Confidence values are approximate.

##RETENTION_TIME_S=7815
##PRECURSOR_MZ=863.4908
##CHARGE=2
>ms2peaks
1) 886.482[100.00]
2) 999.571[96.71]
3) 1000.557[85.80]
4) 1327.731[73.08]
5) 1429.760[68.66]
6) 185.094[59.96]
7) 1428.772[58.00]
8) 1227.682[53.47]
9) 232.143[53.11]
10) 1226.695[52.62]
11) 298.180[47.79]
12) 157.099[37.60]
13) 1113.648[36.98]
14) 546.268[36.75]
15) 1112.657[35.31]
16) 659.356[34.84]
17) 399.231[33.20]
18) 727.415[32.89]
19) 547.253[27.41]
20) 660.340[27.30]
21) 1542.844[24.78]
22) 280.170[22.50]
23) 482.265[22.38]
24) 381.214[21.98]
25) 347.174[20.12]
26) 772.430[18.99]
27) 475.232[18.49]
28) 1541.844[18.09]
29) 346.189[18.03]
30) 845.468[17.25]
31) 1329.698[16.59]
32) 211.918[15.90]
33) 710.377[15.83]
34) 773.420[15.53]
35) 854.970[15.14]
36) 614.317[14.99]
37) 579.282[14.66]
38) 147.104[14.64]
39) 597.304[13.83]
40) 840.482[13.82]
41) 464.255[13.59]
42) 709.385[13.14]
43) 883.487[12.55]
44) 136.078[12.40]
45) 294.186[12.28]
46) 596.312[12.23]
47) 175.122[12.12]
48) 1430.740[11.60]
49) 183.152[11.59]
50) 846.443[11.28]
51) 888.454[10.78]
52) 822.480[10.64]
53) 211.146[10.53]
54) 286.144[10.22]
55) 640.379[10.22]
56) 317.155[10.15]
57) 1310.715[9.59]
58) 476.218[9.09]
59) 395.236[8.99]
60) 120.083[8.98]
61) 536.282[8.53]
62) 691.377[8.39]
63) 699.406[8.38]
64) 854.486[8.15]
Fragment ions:
mz,ion
175.122,y1
232.143,y2
346.189,y3
475.232,y4
546.268,y5
659.356,y6
772.430,y7
886.482,y8
999.571,y9
1112.657,y10
1226.695,y11
1327.731,y12
1428.772,y13
1541.844,y14
185.094,b2
298.180,b3
399.231,b4
614.317,b6
727.415,b7
840.482,b8
1310.715,y12-NH3
280.170,b3-H2O
381.214,b4-H2O
482.265,b5-H2O
596.312,b6-H2O
597.304,b6-NH3
709.385,b7-H2O
710.377,b7-NH3
822.480,b8-H2O
157.099,a2
699.406,a7
854.486,prec-H2O^2
854.970,prec-NH3^2
183.152,internal-PL-CO
211.146,internal-PL
1542.844,y14 M+1
Possible sequences:
  SPLTTNLINLLAENGR: almost certain
Mods: none; Molecular formula: C74H128N22O25; Theoretical neutral mass: 1724.9421 Da; Explained intensity: 65%; Bonds covered: 14 of 15; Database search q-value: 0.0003; Protein match: ATP synthase peripheral stalk subunit OSCP, mitochondrial (ATP5PO, P48047); Organism: Homo sapiens; Order not shown by the fragments: S1-P2

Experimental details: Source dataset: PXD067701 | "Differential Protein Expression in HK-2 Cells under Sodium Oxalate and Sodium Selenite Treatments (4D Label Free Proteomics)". Organism(s): Homo sapiens. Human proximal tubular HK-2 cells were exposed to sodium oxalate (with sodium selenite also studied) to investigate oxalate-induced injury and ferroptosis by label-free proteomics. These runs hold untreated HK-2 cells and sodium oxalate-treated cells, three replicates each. Recorded for this sample: strain: HK-2; material: cells; treatment: sodium oxalate. Cleaved with trypsin. Instrument: Q Exactive; fragmentation: HCD.